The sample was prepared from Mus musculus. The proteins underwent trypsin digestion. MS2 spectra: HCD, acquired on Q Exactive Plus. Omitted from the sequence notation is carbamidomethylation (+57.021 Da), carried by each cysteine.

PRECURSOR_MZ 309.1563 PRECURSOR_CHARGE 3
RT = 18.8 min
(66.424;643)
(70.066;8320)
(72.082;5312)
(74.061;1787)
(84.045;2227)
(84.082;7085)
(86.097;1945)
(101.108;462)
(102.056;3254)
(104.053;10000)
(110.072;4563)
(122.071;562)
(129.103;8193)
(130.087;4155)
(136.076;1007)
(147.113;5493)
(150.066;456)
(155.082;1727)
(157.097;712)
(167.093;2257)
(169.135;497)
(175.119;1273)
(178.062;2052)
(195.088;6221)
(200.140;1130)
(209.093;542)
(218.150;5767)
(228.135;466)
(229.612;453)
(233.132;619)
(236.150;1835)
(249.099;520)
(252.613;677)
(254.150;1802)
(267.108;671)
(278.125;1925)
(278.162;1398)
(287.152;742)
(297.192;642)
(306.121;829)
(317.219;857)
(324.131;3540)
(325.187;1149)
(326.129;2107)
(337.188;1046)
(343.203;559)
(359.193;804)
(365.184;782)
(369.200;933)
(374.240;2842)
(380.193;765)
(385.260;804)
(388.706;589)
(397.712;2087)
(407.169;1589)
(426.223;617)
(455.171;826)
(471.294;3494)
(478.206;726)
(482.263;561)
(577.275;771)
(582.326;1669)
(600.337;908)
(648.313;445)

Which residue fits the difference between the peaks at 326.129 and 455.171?
A residue mass of 129.043, that of glutamate (E), matches the observed gap of 129.042.

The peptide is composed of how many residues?
Its length is 9 residues.

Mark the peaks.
{"147.113": "y1", "74.061": "y1++", "218.150": "y2", "317.219": "y3", "374.240": "y4", "471.294": "y5", "236.150": "y5++", "600.337": "y6", "369.200": "y7++", "397.712": "y8++", "326.129": "b3", "455.171": "b4", "129.103": "y1-H2O", "130.087": "y1-NH3", "200.140": "y2-H2O", "582.326": "y6-H2O", "388.706": "y8-H2O++", "155.082": "PG internal", "157.097": "GV internal", "167.093": "GH-CO internal", "195.088": "GH internal", "228.135": "GVA internal", "249.099": "HE-H2O internal", "254.150": "PGV internal", "267.108": "HE internal", "306.121": "GHE-H2O internal", "324.131": "GHE internal", "325.187": "PGVA internal", "70.066": "Imm-P", "72.082": "Imm-V", "84.045": "Imm-E-H2O", "84.082": "Imm-K-NH3", "101.108": "Imm-K", "102.056": "Imm-E", "104.053": "Imm-M", "110.072": "Imm-H"}

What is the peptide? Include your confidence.
MGHEPGVAK
Match confidence: 0.99

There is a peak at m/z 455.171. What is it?
For m/z 455.171, the assignment is b4: the first 4 residues (MGHE), charge 1+.

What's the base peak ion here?
The peak at m/z 104.053 is assigned to Imm-M, which represents the immonium ion of methionine.